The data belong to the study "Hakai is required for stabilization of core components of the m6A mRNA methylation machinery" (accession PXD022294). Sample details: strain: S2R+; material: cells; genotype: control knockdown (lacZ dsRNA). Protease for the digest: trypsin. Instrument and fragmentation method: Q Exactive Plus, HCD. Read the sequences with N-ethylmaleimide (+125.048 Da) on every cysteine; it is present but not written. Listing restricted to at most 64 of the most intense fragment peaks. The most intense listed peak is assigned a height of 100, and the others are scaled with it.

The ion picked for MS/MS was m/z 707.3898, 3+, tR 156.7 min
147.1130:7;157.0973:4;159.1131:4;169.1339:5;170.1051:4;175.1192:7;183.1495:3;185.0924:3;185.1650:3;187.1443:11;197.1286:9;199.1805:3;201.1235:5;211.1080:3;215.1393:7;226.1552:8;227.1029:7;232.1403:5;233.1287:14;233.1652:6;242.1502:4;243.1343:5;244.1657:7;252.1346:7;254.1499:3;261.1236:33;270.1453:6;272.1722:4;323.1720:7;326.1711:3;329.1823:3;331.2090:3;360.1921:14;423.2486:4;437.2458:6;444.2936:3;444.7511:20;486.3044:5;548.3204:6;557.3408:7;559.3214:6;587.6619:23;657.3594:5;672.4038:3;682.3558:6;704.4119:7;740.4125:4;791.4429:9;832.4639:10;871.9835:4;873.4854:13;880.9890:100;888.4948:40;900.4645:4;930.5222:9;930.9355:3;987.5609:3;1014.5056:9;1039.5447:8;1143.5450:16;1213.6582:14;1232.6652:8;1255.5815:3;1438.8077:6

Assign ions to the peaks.
y1 +R (175.1192) | y2 +P (272.1722) | y4 +TI (486.3044) | y5 +A (557.3408) | y6 +F (704.4119) | y7 +S (791.4429) | y8 +P (888.4948) | y8++ (444.7511) | y9 +V (987.5609) | y11 +PE (1213.6582) | y13 +PK (1438.8077) | y15++ +PQ (832.4639) | y16++ +P (880.9890) | y16+++ (587.6619) | y17++ +V (930.5222) | b2 +YP (261.1236) | b3 +V (360.1921) | b6 +PPQ (682.3558) | b11 (1232.6652) | y16-H2O++ (871.9835) | a2 (233.1287) | int(PS-CO) (157.0973) | int(PV-CO) (169.1339) | int(PS) (185.0924) | int(TI-CO) (187.1443) | int(PV) (197.1286) | int(TI) (215.1393) | int(PK) (226.1552) | int(PE) (227.1029) | int(PPQ) (323.1720) | int(PEV) (326.1711) | int(PPQPK) (548.3204)

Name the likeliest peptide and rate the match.
YPVPPQPKPEVPSFATIPR, 0.99